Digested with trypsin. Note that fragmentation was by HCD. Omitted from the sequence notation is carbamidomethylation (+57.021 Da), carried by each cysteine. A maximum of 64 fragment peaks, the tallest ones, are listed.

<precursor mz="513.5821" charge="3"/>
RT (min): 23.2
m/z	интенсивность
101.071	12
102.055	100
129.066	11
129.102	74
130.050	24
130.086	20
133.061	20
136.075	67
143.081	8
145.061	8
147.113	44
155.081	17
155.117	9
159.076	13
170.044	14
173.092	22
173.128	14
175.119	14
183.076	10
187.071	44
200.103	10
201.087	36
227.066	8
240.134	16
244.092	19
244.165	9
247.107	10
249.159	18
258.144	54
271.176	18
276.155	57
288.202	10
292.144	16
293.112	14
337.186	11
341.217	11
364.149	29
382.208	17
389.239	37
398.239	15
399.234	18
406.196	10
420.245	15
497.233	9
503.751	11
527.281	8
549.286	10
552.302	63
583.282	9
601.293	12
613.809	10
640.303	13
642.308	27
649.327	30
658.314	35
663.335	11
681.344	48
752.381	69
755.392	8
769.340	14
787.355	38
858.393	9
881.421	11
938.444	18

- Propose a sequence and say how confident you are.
  KAAQN[Deamidated]SGEAEYIEK [fairly high, 95%] or KAAQ[Deamidated]NSGEAEYIEK [very low, 5%]

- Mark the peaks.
  101.07: Q immonium | 102.06: E immonium | 129.10: y1-H2O | 130.09: y1-NH3 | 136.08: Y immonium | 143.08: internal-AA | 145.06: internal-SG | 147.11: y1 | 159.08: internal-GE-CO | 173.09: internal-EA-CO | 183.08: internal-EA-H2O | 187.07: internal-GE | 200.10: internal-AQ | 201.09: internal-EA | 244.09: internal-QN[Deamidated] | 258.14: y2-H2O | 271.18: b3 | 276.16: y2 | 292.14: b6-H2O^2 | 293.11: internal-EY | 364.15: internal-AEY | 382.21: b4-NH3 | 389.24: y3 | 399.23: b4 | 406.20: internal-EYI | 497.23: b5-NH3 | 552.30: y4 | 583.28: b6-H2O | 601.29: b6 | 640.30: b7-H2O | 658.31: b7 | 663.34: y5-H2O | 681.34: y5 | 752.38: y6 | 769.34: b8-H2O | 787.36: b8 | 858.39: b9 | 881.42: y7 | 938.44: y8